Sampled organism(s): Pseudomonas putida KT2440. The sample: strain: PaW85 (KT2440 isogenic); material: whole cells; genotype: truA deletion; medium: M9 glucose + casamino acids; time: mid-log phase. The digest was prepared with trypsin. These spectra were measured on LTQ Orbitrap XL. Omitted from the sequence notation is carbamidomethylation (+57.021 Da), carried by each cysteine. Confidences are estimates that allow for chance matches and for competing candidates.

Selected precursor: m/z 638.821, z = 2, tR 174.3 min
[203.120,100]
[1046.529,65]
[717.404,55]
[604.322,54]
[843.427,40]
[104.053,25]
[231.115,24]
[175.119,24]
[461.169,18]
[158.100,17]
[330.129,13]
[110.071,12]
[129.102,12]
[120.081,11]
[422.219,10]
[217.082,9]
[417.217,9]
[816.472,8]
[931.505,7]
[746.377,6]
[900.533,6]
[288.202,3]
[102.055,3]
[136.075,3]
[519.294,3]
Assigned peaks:
y1 +R 175.119
y2 +I 288.202
y5 +GQM 604.322
y6 +L 717.404
y7 +V 816.472
y8 +D 931.505
y9 +D 1046.529
b2 +MV 231.115
b4 +DD 461.169
a2 203.120
internal VDD 330.129
imm M 104.053
First choice: MVDDVLGQMIR, very strong, 99%
PTMs: none | Share of listed intensity explained: 74% | Bonds covered: 7 of 10 | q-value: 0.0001 | Neutral mass: 1275.627 Da | Stretches of unproven order: M1-V2, G7-M9